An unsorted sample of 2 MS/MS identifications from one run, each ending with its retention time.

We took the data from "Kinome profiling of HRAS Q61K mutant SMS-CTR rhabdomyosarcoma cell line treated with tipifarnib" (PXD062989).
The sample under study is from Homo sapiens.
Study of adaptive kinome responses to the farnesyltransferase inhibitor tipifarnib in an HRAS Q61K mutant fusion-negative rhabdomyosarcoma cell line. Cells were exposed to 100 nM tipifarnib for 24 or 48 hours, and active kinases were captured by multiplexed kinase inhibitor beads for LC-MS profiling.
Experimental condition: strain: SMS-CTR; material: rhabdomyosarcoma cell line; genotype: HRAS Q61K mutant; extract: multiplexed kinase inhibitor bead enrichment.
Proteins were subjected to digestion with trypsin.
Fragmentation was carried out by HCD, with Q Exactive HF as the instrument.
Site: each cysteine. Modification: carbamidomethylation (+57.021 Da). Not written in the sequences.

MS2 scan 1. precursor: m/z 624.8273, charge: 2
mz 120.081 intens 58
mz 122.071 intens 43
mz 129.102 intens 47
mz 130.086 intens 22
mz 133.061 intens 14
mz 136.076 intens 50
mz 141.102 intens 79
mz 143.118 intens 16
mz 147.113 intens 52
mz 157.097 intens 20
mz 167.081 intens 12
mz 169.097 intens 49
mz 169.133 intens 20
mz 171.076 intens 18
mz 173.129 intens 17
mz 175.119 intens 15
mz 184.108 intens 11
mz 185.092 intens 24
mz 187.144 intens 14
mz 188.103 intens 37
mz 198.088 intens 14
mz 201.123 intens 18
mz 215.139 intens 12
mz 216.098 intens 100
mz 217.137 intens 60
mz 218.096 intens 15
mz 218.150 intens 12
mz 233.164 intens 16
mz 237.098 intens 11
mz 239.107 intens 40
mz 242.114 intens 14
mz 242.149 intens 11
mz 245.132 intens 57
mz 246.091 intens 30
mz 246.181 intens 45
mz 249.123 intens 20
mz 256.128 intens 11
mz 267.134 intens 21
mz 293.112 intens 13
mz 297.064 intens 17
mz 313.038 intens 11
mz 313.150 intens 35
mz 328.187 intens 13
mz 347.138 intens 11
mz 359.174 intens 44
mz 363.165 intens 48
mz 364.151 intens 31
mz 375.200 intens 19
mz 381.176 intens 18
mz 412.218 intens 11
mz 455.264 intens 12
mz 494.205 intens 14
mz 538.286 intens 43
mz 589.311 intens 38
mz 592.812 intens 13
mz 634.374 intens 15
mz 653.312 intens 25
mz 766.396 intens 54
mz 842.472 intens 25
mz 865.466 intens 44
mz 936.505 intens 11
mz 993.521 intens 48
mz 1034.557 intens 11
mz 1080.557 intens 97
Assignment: APSGAVLDYEVK
How sure: high, 99%
Fragment ions:
m/z 129.102: y1-H2O
m/z 130.086: y1-NH3
m/z 136.076: imm. Y
m/z 141.102: a2
m/z 147.113: y1
m/z 169.097: b2
m/z 198.088: int(SGA-H2O)
m/z 216.098: int(SGA)
m/z 242.114: int(PSG)
m/z 246.181: y2
m/z 256.128: b3
m/z 313.150: b4
m/z 328.187: int(VLD)
m/z 412.218: int(PSGAV)
m/z 538.286: y4
m/z 589.311: y11++
m/z 653.312: y5
m/z 766.396: y6
m/z 865.466: y7
m/z 936.505: y8
m/z 993.521: y9
m/z 1080.557: y10
Elution time: 38.0 minutes

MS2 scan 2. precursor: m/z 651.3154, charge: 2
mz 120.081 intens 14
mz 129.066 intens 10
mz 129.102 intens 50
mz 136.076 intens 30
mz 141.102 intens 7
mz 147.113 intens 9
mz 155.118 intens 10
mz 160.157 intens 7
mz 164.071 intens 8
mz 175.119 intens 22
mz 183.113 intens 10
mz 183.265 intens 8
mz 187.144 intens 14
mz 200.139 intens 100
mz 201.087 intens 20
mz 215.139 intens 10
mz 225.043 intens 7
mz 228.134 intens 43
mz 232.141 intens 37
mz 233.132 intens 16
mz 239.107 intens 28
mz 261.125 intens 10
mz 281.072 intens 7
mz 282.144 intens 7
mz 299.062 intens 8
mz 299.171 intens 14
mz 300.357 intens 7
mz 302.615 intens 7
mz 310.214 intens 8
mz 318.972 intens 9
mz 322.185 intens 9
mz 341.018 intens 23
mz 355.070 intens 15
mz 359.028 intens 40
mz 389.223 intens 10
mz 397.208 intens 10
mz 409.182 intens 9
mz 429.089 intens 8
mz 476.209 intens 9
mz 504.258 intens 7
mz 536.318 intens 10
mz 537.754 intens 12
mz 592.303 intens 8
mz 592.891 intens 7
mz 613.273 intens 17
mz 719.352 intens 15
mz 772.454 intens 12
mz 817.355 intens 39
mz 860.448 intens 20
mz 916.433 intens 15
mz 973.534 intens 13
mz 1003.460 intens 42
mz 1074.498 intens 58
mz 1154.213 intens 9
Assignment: NIASVGFHEDGR
How sure: high, 99%
Fragment ions:
m/z 120.081: imm. F
m/z 175.119: y1
m/z 200.139: a2
m/z 228.134: b2
m/z 232.141: y2
m/z 282.144: b3-NH3
m/z 299.171: b3
m/z 409.182: y7++
m/z 476.209: y4
m/z 537.754: y10++
m/z 613.273: y5
m/z 817.355: y7
m/z 916.433: y8
m/z 1003.460: y9
m/z 1074.498: y10
Elution time: 26.2 minutes